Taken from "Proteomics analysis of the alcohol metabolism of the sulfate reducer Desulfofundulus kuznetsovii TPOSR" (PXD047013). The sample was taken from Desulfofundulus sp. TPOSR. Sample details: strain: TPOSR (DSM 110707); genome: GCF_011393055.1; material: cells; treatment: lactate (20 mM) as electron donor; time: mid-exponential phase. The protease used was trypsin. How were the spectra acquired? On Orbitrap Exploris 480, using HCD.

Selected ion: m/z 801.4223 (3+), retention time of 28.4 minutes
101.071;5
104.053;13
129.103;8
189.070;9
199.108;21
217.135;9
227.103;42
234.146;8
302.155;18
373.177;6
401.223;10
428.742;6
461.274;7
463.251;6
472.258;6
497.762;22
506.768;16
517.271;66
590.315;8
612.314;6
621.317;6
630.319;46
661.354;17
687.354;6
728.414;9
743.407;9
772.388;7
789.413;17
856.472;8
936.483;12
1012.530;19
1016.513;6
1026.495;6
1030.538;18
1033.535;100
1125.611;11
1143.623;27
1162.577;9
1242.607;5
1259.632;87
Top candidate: MGIVKAQQSSLPEPFQAENLSK, secure, 99%
Mods: none | Formula: C105H172N28O34S | Calculated monoisotopic mass: 2401.2311 Da | Explained intensity: 91%
Peak annotations: 1033.535 = y9, 1259.632 = y11, 517.271 = y9(2+), 630.319 = y11(2+), 227.103 = int PE, 1143.623 = b11, 199.108 = int PE-CO, 1012.530 = b10-H2O, 1030.538 = b10, 302.155 = b3, 661.354 = y6, 789.413 = y7, 506.768 = b10-H2O(2+), 104.053 = Imm-M, 936.483 = y8, 1125.611 = b11-H2O, 401.223 = b4, 728.414 = b7, 1162.577 = y10, 189.070 = b2, 234.146 = y2, 129.103 = y1-H2O, 856.472 = b8, 590.315 = y5, 772.388 = y7-NH3, 461.274 = y4, 621.317 = y11-H2O(2+), 463.251 = b9-H2O(2+), 472.258 = b9(2+), 428.742 = b8(2+), 1016.513 = y9-NH3, 1242.607 = y11-NH3, 101.071 = Imm-Q